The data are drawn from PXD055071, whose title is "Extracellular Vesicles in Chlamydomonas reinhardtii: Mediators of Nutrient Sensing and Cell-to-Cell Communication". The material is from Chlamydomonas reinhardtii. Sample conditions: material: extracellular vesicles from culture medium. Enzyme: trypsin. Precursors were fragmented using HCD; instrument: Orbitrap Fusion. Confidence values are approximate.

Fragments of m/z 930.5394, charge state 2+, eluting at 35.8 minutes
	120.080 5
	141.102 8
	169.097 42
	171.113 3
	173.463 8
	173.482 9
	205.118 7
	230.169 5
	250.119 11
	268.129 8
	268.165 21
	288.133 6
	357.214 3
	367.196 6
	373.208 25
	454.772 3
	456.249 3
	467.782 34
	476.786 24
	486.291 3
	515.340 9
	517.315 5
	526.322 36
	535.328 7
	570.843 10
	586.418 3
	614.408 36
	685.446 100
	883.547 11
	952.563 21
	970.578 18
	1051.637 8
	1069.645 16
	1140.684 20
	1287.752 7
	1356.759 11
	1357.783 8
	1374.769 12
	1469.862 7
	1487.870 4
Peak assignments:
| m/z | ion |
|---|---|
| 120.080 | Imm-F |
| 141.102 | int(AP-28) |
| 169.097 | int(AP) |
| 171.113 | int(VA) |
| 205.118 | y2 |
| 230.169 | tag ion |
| 268.165 | int(VAP) |
| 373.208 | y4 |
| 456.249 | int(PTSVA) |
| 486.291 | y5 |
| 515.340 | b3 |
| 614.408 | b4 |
| 685.446 | b5 |
| 883.547 | b7 |
| 952.563 | b8-18 |
| 970.578 | b8 |
| 1051.637 | b9-18 |
| 1069.645 | b9 |
| 1140.684 | b10 |
| 1287.752 | b11 |
| 1469.862 | b13-18 |
| 1487.870 | b13 |
Match: [+229.1629]-ATLVAPTSVAFSLPAVS - 99%
Elemental formula: C83[13C]4H143N18[15N]O25
Monoisotopic mass: 1859.0607 Da
Error: +1.9 ppm
Share of listed intensity explained: 65%
Precursor neutral mass: 1859.064 Da
Specificity: one end was not made by the enzyme